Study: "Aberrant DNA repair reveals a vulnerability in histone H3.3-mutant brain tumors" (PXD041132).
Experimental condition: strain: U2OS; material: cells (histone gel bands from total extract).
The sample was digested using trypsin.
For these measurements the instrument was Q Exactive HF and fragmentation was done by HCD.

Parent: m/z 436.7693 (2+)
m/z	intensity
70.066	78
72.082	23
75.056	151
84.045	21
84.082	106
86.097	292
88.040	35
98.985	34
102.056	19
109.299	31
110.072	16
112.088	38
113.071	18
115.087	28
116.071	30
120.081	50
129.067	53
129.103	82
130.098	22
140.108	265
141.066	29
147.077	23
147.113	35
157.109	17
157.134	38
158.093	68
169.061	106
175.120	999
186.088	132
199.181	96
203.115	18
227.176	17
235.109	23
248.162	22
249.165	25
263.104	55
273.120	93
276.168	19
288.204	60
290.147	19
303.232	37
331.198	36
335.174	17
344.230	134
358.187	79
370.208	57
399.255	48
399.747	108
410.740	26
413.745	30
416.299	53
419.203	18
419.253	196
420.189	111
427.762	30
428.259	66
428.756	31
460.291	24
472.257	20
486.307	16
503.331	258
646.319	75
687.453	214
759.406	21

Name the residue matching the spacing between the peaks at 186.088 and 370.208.
The peaks are 184.120 apart, matching lysine (K) with propionylation with residue mass 184.121.

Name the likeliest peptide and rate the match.
GQK[+56.0262]SKLR [90%]

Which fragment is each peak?
84.045 (imm(Q-NH3)) | 84.082 (imm(K-NH3)) | 86.097 (imm(L/I)) | 112.088 (imm(R-NH3)) | 157.109 (y(1)-H2O) | 158.093 (a(2)) | 169.061 (b(2)-NH3) | 175.120 (y(1)) | 186.088 (b(2)) | 288.204 (y(2)) | 344.230 (y(5)++) | 370.208 (b(3)) | 399.255 (y(6)-H2O++) | 399.747 (y(6)-NH3++) | 416.299 (y(3)) | 427.762 (precursor-H2O++) | 428.259 (precursor-NH3++) | 486.307 (y(4)-NH3) | 503.331 (y(4)) | 687.453 (y(5))

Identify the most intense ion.
Ion: y(1). m/z: 175.120. Corresponds to the last residue (R), charge 1+.

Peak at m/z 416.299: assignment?
m/z: 416.299 | Ion: y(3) | Description: the last 3 residues (KLR), charge 1+